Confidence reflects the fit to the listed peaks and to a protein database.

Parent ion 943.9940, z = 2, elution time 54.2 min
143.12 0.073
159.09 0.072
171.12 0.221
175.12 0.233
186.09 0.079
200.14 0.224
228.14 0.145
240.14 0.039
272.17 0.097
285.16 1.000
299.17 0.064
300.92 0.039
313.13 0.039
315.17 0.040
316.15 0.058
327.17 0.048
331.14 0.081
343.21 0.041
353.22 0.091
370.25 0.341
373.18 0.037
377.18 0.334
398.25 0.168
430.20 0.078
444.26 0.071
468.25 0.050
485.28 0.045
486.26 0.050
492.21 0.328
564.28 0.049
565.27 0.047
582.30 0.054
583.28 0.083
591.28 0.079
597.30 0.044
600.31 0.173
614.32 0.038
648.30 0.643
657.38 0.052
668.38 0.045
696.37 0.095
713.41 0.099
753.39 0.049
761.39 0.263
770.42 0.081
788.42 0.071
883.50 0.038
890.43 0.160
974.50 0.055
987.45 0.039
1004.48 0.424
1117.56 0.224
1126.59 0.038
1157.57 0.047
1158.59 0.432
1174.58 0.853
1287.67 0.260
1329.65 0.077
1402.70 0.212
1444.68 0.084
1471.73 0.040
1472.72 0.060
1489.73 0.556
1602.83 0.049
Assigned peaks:
175.12: y1
377.18: y3
492.21: y4
591.28: y5
648.30: y6
761.39: y7
890.43: y8
1004.48: y9
1117.56: y10
1174.58: y11
1287.67: y12
1402.70: y13
1489.73: y14
1602.83: y15
171.12: b2
285.16: b3
398.25: b4
485.28: b5
600.31: b6
770.42: b8
883.50: b9
1126.59: b11
987.45: y9-NH3
1157.57: y11-NH3
1471.73: y14-H2O
468.25: b5-NH3
582.30: b6-H2O
583.28: b6-NH3
696.37: b7-NH3
753.39: b8-NH3
143.12: a2
370.25: a4
186.09: int AN
200.14: int NI-CO
228.14: int NI
299.17: int ANI
315.17: int NIS
316.15: int ISD
373.18: int SDLG
430.20: int NISD
1472.72: y14-H2O iso1
Likeliest peptide: VANISDLGLNEIGVDSDR
Probability: 99%
Modified residues: none | Precursor error: +18.7 ppm | Cleavages seen: 15 of 17 | Residues the ladder does not order: V1-A2, S16-D17
Likely also present: WGSIDGNPSWMNVTAPR, 2+, precursor 944.45. Ions: y2 272.17, b3 331.14, y3 343.21, y4 444.26, y6 657.38, y7 788.42, y8 974.50, y10 1158.59, y12 1329.65, y13 1444.68

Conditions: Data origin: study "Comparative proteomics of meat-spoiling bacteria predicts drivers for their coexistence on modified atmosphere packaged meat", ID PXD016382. Sample details: material: bacterial cells; medium: meat simulation medium; time: exponential growth phase. Digested with trypsin. Fragmentation by HCD; spectra measured on Q Exactive HF-X.